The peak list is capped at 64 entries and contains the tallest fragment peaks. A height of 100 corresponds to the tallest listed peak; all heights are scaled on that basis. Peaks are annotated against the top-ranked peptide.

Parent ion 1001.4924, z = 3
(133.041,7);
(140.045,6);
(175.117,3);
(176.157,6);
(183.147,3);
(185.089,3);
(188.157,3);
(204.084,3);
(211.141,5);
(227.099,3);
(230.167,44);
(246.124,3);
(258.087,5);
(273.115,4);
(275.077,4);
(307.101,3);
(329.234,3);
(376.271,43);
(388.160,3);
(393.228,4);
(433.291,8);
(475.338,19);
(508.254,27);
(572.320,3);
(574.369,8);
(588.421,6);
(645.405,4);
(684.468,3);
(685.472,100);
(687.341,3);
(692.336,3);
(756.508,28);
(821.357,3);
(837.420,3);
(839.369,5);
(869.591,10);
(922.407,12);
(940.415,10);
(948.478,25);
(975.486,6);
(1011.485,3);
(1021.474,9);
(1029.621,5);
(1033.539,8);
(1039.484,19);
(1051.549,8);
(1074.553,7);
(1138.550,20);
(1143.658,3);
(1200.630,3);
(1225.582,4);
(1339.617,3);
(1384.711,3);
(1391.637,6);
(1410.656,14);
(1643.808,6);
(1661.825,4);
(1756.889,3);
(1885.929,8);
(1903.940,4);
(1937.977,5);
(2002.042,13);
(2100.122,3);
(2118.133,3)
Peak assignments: 133.041 [immonium C(cam)], 183.147 [int(PL-CO)], 185.089 [int(PS)], 211.141 [int(PL)], 230.167 [tag ion], 273.115 [int(SNA)], 275.077 [int(NC[Carbamidomethyl])], 376.271 [y1], 388.160 [int(NC[Carbamidomethyl]L)], 393.228 [b1], 475.338 [y2], 508.254 [b2], 588.421 [y3], 685.472 [y4], 692.336 [b4], 756.508 [y5], 821.357 [b5-H2O], 839.369 [b5], 869.591 [y6], 922.407 [b6-H2O], 940.415 [b6], 975.486 [b7-CH4SO], 1011.485 [a7], 1021.474 [b7-H2O], 1029.621 [y7], 1039.484 [b7], 1074.553 [b8-CH4SO], 1138.550 [b8], 1143.658 [y8], 1225.582 [b9], 1339.617 [b10], 1410.656 [b11]
Rank 1: [TMT6plex]-YDPSM[Oxidation]TVVSNASC[Carbamidomethyl]TTNC[Carbamidomethyl]LAPLVK[TMT6plex]
ID confidence: 0.90
Modifications: a TMT 6/10/11-plex tag on the N-terminus, oxidation on M5, carbamidomethylation on C13, carbamidomethylation on C17 and a TMT 6/10/11-plex tag on K23
Chemical formula: C122[13C]8H214N30[15N]2O42S3
Calculated monoisotopic mass: 3001.4965 Da
Precursor mass error: -13.7 ppm
Bonds covered: 18 of 22
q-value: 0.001
Protein match: Glyceraldehyde-3-phosphate dehydrogenase (NEMVEDRAFT_v1g243086, A7S5Y2)
Position in protein: 138-160
Measured neutral mass: 3001.455 Da

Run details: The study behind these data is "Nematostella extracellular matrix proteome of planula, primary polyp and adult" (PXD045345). Sampled organism(s): Nematostella vectensis. The sample: material: decellularized mesoglea (extracellular matrix). Peptides were produced with trypsin as the protease. What were the spectra measured on? Q Exactive.